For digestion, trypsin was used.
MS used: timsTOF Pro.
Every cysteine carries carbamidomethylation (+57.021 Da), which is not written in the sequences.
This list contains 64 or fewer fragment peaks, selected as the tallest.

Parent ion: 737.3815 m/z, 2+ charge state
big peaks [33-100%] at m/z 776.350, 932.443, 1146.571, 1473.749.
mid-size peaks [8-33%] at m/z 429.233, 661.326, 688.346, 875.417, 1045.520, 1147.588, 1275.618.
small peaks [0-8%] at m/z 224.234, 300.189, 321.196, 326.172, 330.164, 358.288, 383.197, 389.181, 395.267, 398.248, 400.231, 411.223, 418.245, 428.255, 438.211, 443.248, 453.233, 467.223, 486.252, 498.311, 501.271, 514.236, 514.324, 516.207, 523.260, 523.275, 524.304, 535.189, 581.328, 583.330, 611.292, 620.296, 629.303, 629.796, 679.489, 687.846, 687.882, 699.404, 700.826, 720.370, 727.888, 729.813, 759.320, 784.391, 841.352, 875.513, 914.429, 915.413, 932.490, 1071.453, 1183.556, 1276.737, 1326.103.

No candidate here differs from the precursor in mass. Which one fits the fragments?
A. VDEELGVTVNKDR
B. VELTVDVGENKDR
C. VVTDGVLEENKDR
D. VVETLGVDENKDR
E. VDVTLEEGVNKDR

Answer D: VVETLGVDENKDR.

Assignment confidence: almost certain, 99%
Fragment assignments:
- a3, 300.189
- int(VET), 330.164
- y3-H2O, 400.231
- b4-H2O, 411.223
- y3, 418.245
- b4, 429.233
- y7^2+, 438.211
- int(VETL), 443.248
- y9^2+, 523.260
- b5-H2O, 524.304
- b6-H2O, 581.328
- y11-H2O^2+, 629.303
- y11-NH3^2+, 629.796
- y5, 661.326
- y12^2+, 687.846
- y6-NH3, 759.320
- y6, 776.350
- y7, 875.417
- y8-H2O, 914.429
- y8-NH3, 915.413
- y8, 932.443
- y9, 1045.520
- y10, 1146.571
- y11, 1275.618
- precursor, 1473.749